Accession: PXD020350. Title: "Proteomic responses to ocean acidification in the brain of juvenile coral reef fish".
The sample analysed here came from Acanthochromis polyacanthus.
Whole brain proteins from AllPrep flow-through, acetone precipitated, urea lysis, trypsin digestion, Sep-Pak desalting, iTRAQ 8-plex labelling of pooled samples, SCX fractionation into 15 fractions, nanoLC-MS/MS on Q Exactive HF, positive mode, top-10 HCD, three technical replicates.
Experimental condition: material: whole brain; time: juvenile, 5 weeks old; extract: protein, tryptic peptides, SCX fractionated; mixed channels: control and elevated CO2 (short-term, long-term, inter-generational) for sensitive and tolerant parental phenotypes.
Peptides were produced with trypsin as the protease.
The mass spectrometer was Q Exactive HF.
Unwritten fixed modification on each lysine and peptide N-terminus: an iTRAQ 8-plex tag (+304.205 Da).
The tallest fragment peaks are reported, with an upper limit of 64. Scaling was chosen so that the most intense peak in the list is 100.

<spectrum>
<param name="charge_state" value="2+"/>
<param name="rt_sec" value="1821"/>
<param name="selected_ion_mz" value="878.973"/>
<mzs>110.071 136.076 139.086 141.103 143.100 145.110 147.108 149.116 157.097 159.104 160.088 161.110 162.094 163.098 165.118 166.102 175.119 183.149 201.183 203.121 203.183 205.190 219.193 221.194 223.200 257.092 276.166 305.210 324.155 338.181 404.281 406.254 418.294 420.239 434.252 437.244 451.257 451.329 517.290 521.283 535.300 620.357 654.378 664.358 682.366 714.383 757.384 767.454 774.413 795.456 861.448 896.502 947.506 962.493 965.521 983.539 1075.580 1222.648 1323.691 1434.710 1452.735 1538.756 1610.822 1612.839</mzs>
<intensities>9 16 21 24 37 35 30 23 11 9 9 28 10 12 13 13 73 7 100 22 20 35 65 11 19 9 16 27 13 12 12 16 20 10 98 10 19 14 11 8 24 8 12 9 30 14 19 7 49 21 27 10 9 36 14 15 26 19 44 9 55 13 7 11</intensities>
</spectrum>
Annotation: y1 +R = 175.119, y2 +Y = 338.181, y6 = 774.413, y7 +S = 861.448, y8 +T = 962.493, y9 +L = 1075.580, y10 +F = 1222.648, y11 +T = 1323.691, b1 +E = 434.252, b2 +T = 535.300, b3 +F = 682.366, b4 +L = 795.456, b5 +T = 896.502, b6 +S = 983.539, y6-NH3 = 757.384, b2-H2O = 517.290, b3-H2O = 664.358, b6-H2O = 965.521, a1 = 406.254, a3 = 654.378, PPE internal = 324.155, Y immonium = 136.076, whole tag = 305.210
Plausible peptides:
1. ETFLTSPPELYR (prob. 99%)
Chemical formula: C74[13C]7H125N18[15N]O24; Theoretical neutral mass: 1755.9350 Da; Intensity explained: 43%; From protein: Activator of 90 kDa heat shock protein ATPase homolog 1 (AHSA1, A0A3Q1GY11); Protein positions: 214-225; Species: Acanthochromis polyacanthus; Neutral mass: 1755.931 Da; Order not shown by the fragments: P7-L10